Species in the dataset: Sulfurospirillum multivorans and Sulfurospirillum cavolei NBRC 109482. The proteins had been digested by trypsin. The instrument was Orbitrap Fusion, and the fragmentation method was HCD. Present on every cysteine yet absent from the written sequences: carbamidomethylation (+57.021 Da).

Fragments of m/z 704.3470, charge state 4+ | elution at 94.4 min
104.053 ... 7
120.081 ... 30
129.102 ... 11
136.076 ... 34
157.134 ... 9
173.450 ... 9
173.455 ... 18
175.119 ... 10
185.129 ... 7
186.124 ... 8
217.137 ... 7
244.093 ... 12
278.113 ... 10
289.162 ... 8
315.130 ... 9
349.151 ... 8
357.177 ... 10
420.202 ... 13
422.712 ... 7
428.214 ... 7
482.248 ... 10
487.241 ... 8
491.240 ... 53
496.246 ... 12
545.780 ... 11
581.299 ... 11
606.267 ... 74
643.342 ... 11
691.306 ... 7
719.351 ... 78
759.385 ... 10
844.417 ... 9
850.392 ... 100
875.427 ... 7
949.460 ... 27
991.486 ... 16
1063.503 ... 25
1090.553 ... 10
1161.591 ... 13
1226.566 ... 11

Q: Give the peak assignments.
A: y1 +R = 175.119, y2 +N = 289.162, y3 +M = 420.202, y4 +A = 491.240, y5 +D = 606.267, y6 +L = 719.351, y7 +M = 850.392, y8 +V = 949.460, y9 +N = 1063.503, y10 +Y = 1226.566, b6 = 643.342, b8 +NS = 844.417, b8^2+ = 422.712, b9 +F = 991.486, b9^2+ = 496.246, b10 +V = 1090.553, b10^2+ = 545.780, b11 +A = 1161.591, b11^2+ = 581.299, b15^2+ = 759.385, b9-H2O^2+ = 487.241, internal AL-CO = 157.134, internal AL = 185.129, internal GK = 186.124, internal GAD = 244.093, internal YN = 278.113, internal GADA = 315.130, internal NSF = 349.151, internal QEV = 357.177, imm M = 104.053, imm F = 120.081, imm Y = 136.076

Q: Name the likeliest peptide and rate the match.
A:
1) TGKQEVNSFVALGADAYNVMLDAMNR (0.99)